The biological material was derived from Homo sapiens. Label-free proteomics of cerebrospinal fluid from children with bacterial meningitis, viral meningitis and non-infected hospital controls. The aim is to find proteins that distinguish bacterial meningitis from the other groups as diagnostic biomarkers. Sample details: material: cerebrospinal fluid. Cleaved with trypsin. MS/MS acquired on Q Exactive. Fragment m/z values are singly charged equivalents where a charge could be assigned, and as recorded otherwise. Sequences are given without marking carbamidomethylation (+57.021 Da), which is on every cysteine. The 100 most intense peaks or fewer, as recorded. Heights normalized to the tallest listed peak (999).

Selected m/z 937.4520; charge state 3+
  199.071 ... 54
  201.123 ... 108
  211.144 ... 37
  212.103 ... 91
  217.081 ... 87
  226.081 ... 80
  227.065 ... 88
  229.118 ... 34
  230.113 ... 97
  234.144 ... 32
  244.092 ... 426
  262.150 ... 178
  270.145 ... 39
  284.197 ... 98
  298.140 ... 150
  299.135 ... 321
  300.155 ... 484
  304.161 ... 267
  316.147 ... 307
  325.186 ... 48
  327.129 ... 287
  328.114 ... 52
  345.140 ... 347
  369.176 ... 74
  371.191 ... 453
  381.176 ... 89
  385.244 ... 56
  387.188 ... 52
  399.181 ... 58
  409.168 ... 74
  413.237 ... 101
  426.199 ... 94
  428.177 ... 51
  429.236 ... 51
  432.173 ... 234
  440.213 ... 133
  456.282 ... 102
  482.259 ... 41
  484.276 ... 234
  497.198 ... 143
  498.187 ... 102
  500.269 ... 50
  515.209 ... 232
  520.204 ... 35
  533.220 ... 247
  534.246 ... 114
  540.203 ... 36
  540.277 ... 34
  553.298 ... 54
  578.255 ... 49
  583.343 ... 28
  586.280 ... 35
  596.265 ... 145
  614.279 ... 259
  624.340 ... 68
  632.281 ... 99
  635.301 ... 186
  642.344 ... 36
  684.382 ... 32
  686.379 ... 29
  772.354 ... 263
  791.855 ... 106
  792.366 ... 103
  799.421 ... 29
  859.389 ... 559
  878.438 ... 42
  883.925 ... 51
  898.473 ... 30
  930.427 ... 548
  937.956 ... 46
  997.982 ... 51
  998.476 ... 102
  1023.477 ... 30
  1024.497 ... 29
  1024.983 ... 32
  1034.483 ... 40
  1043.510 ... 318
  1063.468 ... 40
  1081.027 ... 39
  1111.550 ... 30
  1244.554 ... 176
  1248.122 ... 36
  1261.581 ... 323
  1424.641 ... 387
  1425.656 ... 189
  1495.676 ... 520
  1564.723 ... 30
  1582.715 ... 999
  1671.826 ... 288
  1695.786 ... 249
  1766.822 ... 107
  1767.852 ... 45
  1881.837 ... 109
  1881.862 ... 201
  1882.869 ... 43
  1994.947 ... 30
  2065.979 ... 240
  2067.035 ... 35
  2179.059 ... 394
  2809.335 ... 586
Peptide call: STQDTVIALDALSAYW(+31.99)IASHTTEER, probability 90%
Monoisotopic mass: 2809.3406 Da; Share of listed intensity explained: 75%; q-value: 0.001; Stretches of unproven order: S1-D4, T22-E23, E24-R25
Peak annotations:
y13 1582.715
y7 859.389
y8 930.427
y12 1495.676
internal ALD 300.155
internal ALDA 371.191
internal QD 244.092
y19 2179.059
y11 1424.641
internal TQD 345.140
y10 1261.581
b3-H2O 299.135
y9 1043.510
internal DTV 316.147
internal TQD-H2O 327.129
y2 304.161
y6 772.354
b6-H2O 614.279
y14 1695.786
b5 533.220
y18 2065.979
b4 432.173
b5-H2O 515.209
y16 1881.862
y11 13C 1425.656
y5 635.301
y10-NH3 1244.554
internal DTV-H2O 298.140
y4 534.246
internal TV 201.123
y15 1766.822
y13^2 791.855
y17^2 13C 998.476
internal IALD 413.237
b6 632.281
internal VIA 284.197
internal TQ 230.113
internal TQ-H2O 212.103
internal DT 217.081
internal TVIA 385.244
internal DT-H2O 199.071
internal DALS 387.188
y17^2 997.982
internal DTVI 429.236
y15^2 883.925
b16 1767.852
y16 13C 1882.869
y19-H2O^2 1081.027
internal LD 229.118
y18-NH3^2 1024.983
y17 1994.947
y13-H2O 1564.723
y18-H2O^2 1024.497